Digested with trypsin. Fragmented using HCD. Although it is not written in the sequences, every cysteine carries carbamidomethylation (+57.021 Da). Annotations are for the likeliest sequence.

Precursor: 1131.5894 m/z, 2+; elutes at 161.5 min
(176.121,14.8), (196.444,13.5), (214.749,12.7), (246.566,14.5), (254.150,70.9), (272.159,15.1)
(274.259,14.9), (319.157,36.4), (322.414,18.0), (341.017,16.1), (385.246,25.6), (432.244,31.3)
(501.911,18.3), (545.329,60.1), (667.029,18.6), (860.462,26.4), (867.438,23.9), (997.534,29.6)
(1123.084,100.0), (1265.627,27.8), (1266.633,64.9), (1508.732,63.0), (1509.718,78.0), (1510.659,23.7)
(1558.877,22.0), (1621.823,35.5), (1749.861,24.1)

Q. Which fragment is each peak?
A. b3-H2O = 254.150; b3 = 272.159; y3 = 319.157; b4 = 385.246; y4 = 432.244; y5 = 545.329; y8 = 860.462; b9 = 997.534; parent-NH3++ = 1123.084; b11 = 1265.627; y13 = 1508.732; y14 = 1621.823; y15 = 1749.861

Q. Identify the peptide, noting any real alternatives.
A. ATVLQQLGWMHHTVDLLGDK
Match probability: 0.99
Alternative assignments: none close

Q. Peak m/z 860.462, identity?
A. The peak at m/z 860.462 belongs to y8, i.e. the last 8 residues (TVDLLGDK), charge 1+.

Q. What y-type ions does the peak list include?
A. y3, y4, y5, y8, y13, y14 and y15.

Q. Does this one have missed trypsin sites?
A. No missed cleavages.

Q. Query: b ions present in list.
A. b3, b4, b9 and b11.